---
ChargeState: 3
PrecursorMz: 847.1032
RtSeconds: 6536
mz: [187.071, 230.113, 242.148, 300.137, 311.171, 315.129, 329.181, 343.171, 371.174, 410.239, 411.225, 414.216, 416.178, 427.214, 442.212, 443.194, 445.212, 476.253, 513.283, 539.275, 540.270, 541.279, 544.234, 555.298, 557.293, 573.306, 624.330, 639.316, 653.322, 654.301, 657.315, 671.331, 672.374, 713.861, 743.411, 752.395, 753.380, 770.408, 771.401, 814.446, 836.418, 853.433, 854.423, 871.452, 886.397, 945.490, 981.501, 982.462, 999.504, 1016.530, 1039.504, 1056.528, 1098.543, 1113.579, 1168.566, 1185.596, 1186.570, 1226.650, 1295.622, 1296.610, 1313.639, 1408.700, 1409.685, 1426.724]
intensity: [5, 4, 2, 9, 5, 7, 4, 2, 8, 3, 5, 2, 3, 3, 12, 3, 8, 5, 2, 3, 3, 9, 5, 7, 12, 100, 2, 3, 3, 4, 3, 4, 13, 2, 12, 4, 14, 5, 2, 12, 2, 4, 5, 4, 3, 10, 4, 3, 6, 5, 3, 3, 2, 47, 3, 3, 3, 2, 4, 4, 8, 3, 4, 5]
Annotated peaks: 187.071 GE internal; 230.113 y4-NH3^2; 242.148 QI internal; 300.137 PAM internal; 311.171 b3-H2O; 315.129 QGE internal; 329.181 b3; 371.174 PAMA internal; 410.239 b4-H2O; 411.225 b4-NH3; 416.178 TQGE internal; 442.212 PAMAA internal; 476.253 y4; 539.275 b5-H2O; 540.270 b5-NH3; 541.279 PAMAAV internal; 555.298 y5-H2O; 557.293 b5; 573.306 y5; 653.322 b6-H2O; 654.301 b6-NH3; 671.331 b6; 672.374 y6; 743.411 y7; 752.395 b7-H2O; 753.380 b7-NH3; 770.408 b7; 814.446 y8; 853.433 b8-H2O; 854.423 b8-NH3; 871.452 b8; 945.490 y9; 981.501 b9-H2O; 999.504 b9; 1016.530 y10; 1039.504 b10-NH3; 1056.528 b10; 1113.579 y11; 1168.566 b11-NH3; 1226.650 y12; 1295.622 b12-H2O; 1296.610 b12-NH3; 1313.639 b12; 1408.700 b13-H2O; 1409.685 b13-NH3; 1426.724 b13
Candidate peptides:
#1 QSIVENVTQGEQIPAMAAVPPTMK: high
Bonds covered: 16 of 23
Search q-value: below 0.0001
Source protein: Oligopeptide ABC transporter (Binding lipoprotein) (BATR1942_03350, A0ABM5LUU7)
Residues whose order the peaks leave open: Q1-I3, V4-E5, E11-Q12, P21-K24

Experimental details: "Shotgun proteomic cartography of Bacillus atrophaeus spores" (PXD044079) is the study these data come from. Species of origin: Bacillus atrophaeus ATCC 9372. Recorded for this sample: strain: ATCC 9372; material: spores; extract: SDS-PAGE single band, trypsin digest. Proteins were digested with trypsin. The data come from Q Exactive HF.